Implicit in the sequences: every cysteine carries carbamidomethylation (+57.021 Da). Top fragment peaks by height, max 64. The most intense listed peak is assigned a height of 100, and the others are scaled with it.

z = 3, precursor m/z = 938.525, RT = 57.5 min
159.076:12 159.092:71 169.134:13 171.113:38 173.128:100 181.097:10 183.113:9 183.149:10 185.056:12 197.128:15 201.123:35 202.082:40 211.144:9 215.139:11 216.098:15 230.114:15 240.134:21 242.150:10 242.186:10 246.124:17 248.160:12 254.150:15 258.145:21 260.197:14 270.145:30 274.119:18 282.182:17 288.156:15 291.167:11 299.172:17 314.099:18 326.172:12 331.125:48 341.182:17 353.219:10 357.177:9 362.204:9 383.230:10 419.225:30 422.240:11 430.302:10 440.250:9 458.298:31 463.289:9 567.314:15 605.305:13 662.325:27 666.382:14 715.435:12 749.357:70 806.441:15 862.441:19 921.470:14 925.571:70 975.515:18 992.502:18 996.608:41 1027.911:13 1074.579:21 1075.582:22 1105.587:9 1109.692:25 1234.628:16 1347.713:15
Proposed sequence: SASTSLNSKVVSQQSSLLAPIAVDAVLK
Confidence: fairly confident, 90%
Modifications: none | Theoretical neutral mass: 2812.5546 Da | Intensity explained: 20% | Backbone bonds with an ion: 9 of 27 | Protein's organism: Drosophila melanogaster | Stretches of unproven order: S1-A2, S3-V10, S12-L17, P20-I21, A22-D24, A25-V26, L27-K28
Fragment assignments:
mz,ion
159.076,b2
242.186,y2-H2O
260.197,y2
430.302,y4
463.289,y9 2+
715.435,y7
925.571,y9
975.515,b10
996.608,y10
1074.579,b11
1075.582,b11 M+1
1109.692,y11

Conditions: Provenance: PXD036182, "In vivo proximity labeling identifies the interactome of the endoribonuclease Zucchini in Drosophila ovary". Organism: Drosophila melanogaster. The sample: material: ovary; genotype: transgenic Zucchini-TurboID; treatment: bait: Zucchini-TurboID; extract: streptavidin-enriched biotinylated peptides. Peptides were produced with trypsin as the protease. The mass spectrometer used was Orbitrap Eclipse, with HCD as the fragmentation method.